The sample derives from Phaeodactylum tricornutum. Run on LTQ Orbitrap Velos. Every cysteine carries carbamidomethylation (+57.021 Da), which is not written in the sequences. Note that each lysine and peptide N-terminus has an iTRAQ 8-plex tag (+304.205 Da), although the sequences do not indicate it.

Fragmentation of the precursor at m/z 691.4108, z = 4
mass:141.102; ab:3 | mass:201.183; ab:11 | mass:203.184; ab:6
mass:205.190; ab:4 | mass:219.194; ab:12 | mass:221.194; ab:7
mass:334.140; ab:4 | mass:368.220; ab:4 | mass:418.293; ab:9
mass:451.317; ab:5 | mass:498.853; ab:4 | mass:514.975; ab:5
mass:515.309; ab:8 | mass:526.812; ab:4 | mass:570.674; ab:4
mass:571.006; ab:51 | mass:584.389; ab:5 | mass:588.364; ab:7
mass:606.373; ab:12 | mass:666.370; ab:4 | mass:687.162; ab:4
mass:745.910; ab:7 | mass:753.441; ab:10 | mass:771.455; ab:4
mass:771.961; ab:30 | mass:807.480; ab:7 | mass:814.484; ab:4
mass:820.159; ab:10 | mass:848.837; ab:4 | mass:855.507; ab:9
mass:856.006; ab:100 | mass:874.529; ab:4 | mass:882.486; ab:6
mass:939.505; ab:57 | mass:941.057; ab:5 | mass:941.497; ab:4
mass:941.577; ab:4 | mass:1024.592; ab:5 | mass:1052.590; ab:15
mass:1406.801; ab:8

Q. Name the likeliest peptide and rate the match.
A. LSTFEGIPAPYDKQKR
Confidence: 0.90

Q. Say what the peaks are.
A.
334.140 int(FEG)
418.293 b1+
514.975 y7+++
515.309 y7+++ iso1
571.006 y9+++
584.389 y4++
588.364 b3-H2O+
606.373 b3+
753.441 b4+
771.961 y7++
807.480 y8++
856.006 y9++
882.486 b5+
939.505 b6+
941.057 y11++
1024.592 a7+
1052.590 b7+

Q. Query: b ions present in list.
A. b1, b3, b4, b5, b6 and b7.

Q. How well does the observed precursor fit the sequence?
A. The theoretical m/z is 691.4046, which gives an error of +8.9 ppm.